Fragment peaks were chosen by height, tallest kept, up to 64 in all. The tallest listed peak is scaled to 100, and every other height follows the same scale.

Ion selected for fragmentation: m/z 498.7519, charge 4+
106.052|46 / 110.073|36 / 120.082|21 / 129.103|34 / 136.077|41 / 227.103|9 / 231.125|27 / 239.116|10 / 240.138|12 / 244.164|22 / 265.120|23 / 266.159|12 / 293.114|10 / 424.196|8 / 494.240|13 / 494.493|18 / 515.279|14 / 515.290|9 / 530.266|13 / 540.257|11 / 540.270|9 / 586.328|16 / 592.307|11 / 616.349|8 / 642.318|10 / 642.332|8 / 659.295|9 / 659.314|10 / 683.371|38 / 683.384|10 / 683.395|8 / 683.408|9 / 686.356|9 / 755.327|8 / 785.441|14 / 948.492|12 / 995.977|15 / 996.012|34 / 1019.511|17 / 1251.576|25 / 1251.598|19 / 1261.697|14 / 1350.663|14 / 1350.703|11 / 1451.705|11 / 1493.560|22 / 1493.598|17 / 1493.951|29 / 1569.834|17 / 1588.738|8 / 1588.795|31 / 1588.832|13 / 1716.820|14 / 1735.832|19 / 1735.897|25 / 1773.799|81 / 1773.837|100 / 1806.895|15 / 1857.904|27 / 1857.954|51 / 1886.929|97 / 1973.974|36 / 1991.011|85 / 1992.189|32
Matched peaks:
ion	m/z
y6	642.318
b2 +YE	293.114
b5 +KHK	686.356
b6 +V	785.441
b7 +Y	948.492
b8 +A	1019.511
b10 +CE	1251.576
b11 +V	1350.663
b12 +T	1451.705
b13 +H	1588.738
b13^3+	530.266
b14 +Q	1716.820
b15 +G	1773.837
b16 +L	1886.929
b4-H2O	540.257
a2	265.120
precursor-H2O^4+	494.240
precursor-NH3^4+	494.493
internal-THQG	424.196
H immonium	110.073
Y immonium	136.077
ID: YEKHKVYACEVTHQGLS - probable, 90%
Modified residues: none
Monoisotopic mass: 1990.9571 Da
Precursor error: +10.7 ppm
Bond coverage: 12 of 16
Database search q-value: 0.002
Measured neutral mass: 1990.978 Da

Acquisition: The specimen is from Homo sapiens. The sample: run type: fraction series; strain: IHW09090; material: HLA-homozygous B lymphoblastoid cells; medium: RPMI with 15% fetal bovine serum and sodium pyruvate; extract: HLA-DQ-bound peptides (SPVL3 antibody affinity eluate); fraction: RP-HPLC fraction 18. No protease was used to prepare these peptides. Acquisition instrument: TripleTOF 5600.